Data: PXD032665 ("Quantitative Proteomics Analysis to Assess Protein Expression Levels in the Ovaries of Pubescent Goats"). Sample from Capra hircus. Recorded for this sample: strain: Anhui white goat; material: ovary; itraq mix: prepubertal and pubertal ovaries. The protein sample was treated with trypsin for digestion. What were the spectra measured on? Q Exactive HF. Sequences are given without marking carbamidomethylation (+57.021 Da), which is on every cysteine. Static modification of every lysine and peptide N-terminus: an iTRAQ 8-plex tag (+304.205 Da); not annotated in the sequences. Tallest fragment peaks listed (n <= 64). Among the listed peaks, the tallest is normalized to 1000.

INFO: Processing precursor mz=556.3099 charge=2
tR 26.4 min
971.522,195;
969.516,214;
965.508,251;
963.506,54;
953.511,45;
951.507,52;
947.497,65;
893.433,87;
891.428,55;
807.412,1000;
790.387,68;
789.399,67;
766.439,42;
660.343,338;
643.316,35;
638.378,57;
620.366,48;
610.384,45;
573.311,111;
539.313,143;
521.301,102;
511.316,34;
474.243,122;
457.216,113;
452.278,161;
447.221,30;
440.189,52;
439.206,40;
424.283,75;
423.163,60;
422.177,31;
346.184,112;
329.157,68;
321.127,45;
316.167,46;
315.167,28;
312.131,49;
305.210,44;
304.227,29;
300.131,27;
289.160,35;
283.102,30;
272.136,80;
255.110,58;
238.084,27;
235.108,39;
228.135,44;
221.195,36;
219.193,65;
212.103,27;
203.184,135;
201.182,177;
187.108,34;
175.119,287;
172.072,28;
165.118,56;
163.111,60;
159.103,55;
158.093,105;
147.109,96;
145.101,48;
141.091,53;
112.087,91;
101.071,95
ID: FSVQGNR [99%]
Theoretical neutral mass: 1110.6089 Da | Bonds covered: 6 of 6 | Protein match: Amine oxidase (LOC102169793, A0A452F378) | Position in protein: 322-328 | Organism: Capra hircus
Identified fragments: 101.071 is Q immonium; 112.087 is R-NH3 immonium; 158.093 is y1-NH3; 175.119 is y1; 272.136 is y2-NH3; 289.160 is y2; 300.131 is QGN internal; 315.167 is SVQ internal; 329.157 is y3-NH3; 346.184 is y3; 424.283 is a1; 452.278 is b1; 457.216 is y4-NH3; 474.243 is y4; 511.316 is a2; 521.301 is b2-H2O; 539.313 is b2; 573.311 is y5; 610.384 is a3; 620.366 is b3-H2O; 638.378 is b3; 643.316 is y6-NH3; 660.343 is y6; 766.439 is b4